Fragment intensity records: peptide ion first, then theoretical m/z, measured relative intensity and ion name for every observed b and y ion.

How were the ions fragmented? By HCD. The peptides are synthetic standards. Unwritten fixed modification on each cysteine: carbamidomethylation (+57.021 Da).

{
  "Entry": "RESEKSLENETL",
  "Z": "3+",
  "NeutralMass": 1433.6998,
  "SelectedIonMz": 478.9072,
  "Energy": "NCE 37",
  "peaks": [[132.1019, 100, "y(1)"], [233.1496, 33, "y(2)"], [286.1510, 17, "b(2)"], [359.1799, 14, "b(6)(2+)"], [373.1830, 16, "b(3)"], [415.7220, 13, "b(7)(2+)"], [480.2433, 16, "b(8)(2+)"], [502.2256, 79, "b(4)"], [537.2647, 36, "b(9)(2+)"], [575.2853, 5, "y(10)(2+)"], [601.7860, 11, "b(10)(2+)"], [630.3206, 45, "b(5)"], [652.3099, 4, "b(11)(2+)"], [717.3526, 17, "b(6)"], [830.4366, 9, "b(7)"], [959.4792, 19, "b(8)"]]
}

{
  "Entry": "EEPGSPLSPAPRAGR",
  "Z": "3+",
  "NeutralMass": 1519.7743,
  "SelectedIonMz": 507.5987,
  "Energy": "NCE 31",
  "peaks": [[175.1190, 1, "y(1)"], [259.0925, 9, "b(2)"], [362.7143, 7, "y(7)(2+)"], [406.2303, 15, "y(8)(2+)"], [462.7723, 9, "y(9)(2+)"], [511.2987, 100, "y(10)(2+)"], [554.8147, 29, "y(11)(2+)"], [583.3254, 62, "y(12)(2+)"], [631.8518, 95, "y(13)(2+)"], [724.4213, 3, "y(7)"], [811.4533, 1, "y(8)"]]
}

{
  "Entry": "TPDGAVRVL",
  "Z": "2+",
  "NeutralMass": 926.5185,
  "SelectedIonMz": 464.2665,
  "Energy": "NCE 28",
  "peaks": [[132.1019, 1, "y(1)"], [199.1077, 12, "b(2)"], [231.1703, 1, "y(2)"], [314.1347, 5, "b(3)"], [349.1850, 3, "b(7)(2+)"], [365.2163, 1, "y(7)(2+)"], [371.1561, 2, "b(4)"], [387.2714, 6, "y(3)"], [398.7192, 4, "b(8)(2+)"], [413.7427, 100, "y(8)(2+)"], [442.1932, 2, "b(5)"], [486.3398, 10, "y(4)"], [557.3770, 6, "y(5)"], [614.3984, 30, "y(6)"], [729.4254, 59, "y(7)"], [826.4781, 10, "y(8)"]]
}

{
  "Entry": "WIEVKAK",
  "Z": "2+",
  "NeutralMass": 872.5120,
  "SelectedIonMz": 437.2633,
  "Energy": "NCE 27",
  "peaks": [[147.1128, 7, "y(1)"], [218.1499, 6, "y(2)"], [300.1707, 17, "b(2)"], [344.2236, 2, "y(6)(2+)"], [346.2449, 9, "y(3)"], [445.3133, 14, "y(4)"], [528.2817, 1, "b(4)"], [574.3559, 100, "y(5)"], [687.4399, 38, "y(6)"], [727.4138, 2, "b(6)"]]
}